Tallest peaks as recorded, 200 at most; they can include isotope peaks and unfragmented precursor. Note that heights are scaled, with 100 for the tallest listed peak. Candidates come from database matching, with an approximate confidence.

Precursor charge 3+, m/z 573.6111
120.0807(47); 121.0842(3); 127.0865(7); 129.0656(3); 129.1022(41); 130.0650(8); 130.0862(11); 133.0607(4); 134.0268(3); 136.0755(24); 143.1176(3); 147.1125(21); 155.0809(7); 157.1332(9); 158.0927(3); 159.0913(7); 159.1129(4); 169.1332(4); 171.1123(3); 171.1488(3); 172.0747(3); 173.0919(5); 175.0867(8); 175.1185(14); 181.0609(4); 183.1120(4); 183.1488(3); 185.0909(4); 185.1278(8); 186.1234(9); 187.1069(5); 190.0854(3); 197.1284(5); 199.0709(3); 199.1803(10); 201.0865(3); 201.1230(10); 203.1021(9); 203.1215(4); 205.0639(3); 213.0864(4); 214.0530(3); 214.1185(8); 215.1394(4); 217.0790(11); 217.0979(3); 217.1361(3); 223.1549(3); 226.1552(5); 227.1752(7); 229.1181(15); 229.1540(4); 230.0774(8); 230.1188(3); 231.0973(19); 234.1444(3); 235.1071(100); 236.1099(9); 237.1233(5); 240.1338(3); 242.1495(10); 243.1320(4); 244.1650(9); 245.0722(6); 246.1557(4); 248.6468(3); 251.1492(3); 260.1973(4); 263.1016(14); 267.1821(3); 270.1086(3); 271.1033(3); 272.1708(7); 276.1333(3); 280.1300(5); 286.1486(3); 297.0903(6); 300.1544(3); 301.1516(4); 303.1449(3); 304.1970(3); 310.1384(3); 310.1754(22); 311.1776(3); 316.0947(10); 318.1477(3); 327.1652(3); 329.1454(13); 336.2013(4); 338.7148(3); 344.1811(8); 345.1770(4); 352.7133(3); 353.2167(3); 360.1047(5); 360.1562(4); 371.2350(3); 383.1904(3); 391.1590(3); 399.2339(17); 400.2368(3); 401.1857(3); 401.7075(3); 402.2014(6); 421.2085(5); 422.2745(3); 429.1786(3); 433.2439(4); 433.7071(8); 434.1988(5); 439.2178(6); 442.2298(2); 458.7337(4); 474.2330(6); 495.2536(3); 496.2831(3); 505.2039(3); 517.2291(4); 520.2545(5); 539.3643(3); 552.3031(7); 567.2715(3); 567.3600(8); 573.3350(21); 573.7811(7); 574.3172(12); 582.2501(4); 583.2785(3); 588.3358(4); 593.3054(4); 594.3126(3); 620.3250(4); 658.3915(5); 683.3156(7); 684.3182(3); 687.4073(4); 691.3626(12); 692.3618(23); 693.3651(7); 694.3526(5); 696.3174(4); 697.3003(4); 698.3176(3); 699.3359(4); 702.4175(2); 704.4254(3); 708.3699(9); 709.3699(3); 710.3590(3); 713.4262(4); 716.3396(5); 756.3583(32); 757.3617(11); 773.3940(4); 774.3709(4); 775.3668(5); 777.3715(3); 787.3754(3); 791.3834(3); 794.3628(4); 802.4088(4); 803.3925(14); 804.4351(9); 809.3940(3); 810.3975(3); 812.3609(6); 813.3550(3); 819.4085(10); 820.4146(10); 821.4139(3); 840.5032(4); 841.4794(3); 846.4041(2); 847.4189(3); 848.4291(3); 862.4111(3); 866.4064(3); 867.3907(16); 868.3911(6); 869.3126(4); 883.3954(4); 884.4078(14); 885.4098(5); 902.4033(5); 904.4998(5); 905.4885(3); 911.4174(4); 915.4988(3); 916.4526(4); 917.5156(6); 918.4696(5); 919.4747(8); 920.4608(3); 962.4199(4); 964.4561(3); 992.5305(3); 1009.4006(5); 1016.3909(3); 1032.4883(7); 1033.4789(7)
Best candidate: RELPPDQAEYC(cm)IAR
Match probability: 0.90
Modified residues: carboxymethylation on C11
Chemical formula: C73H115N21O25S
Calculated monoisotopic mass: 1717.8094 Da
Precursor mass error: +1.2 ppm
Matched intensity: 9%
Backbone bonds with an ion: 10 of 13
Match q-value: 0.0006
Neutral mass: 1717.811 Da
Fragment assignments: imm. Y (136.08), y1-17 (158.09), y1 (175.12), b4-17^2 (240.13), y2 (246.16), b4^2 (248.65), b2 (286.15), b3 (399.23), b3 M+1 (400.24), b4 (496.28), y4 (520.25), y5 (683.32), y5 M+1 (684.32), b6 (708.37), b6 M+1 (709.37), y6 (812.36), y7 (883.40)

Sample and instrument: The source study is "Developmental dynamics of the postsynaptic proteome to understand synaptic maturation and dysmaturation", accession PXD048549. Species listed for the study: Callithrix jacchus and Mus musculus. Conditions of this sample: health: normal; time: adult; extract: postsynaptic density fraction. The proteins were cleaved with trypsin. The spectra come from Q Exactive HF-X, and fragmentation was by HCD.